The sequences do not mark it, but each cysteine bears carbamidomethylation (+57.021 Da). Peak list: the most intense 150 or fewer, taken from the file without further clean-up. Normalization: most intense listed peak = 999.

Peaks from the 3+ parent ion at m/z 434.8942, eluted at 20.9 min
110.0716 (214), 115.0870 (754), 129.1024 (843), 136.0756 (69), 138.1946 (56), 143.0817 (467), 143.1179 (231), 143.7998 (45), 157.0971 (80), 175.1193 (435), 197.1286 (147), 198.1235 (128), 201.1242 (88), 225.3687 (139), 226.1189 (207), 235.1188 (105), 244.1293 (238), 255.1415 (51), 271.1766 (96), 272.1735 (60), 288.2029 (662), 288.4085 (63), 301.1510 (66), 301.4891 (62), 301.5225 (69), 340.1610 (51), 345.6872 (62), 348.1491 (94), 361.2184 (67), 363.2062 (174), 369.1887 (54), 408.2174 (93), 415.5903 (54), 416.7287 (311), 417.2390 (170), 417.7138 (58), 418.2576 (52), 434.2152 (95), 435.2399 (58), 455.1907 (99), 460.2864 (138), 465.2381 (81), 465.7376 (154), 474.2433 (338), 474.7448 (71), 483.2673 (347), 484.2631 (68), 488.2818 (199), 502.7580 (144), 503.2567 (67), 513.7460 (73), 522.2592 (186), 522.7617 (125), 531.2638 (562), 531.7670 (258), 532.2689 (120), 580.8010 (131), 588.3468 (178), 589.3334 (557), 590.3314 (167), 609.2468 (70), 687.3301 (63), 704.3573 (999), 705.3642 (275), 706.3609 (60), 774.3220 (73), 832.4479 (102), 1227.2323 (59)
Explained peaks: y1 at 175.1193, y2 at 288.2029, y3 at 417.2390, y4 at 488.2818, y5 at 589.3334, y6 at 704.3573, y7 at 832.4479, y7^2+ at 416.7287, y8^2+ at 474.2433, y9^2+ at 502.7580, y10^2+ at 531.2638, y11^2+ at 580.8010, b2 at 143.0817, y2-17 at 271.1766, y6-17 at 687.3301, y7-17^2+ at 408.2174, y8-18^2+ at 465.2381, y10-18^2+ at 522.2592, a2 at 115.0870, int. VG-28 at 129.1024, int. VG at 157.0971, int. N(deam)K at 244.1293, int. GN(deam)K at 301.1510, y8^2+ isotope at 474.7448, y9^2+ isotope at 503.2567, y10-18^2+ isotope at 522.7617, y10^2+ isotope at 531.7670, y10^2+ 2nd isotope at 532.2689, y5 isotope at 590.3314, y6 isotope at 705.3642, y6 2nd isotope at 706.3609
Assignment: AAVGGN(deam)KDTAEIR (99%)
Modified residues: deamidation on N6
Chemical formula: C53H91N17O21
Theoretical neutral mass: 1301.6575 Da
Mass error: +2.5 ppm
Explained intensity: 70%
Order not fixed by the main ion series: none

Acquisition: Sample organism: Streptomyces peucetius subsp. caesius. The digestion used trypsin. Data were collected with HCD fragmentation on Q Exactive HF.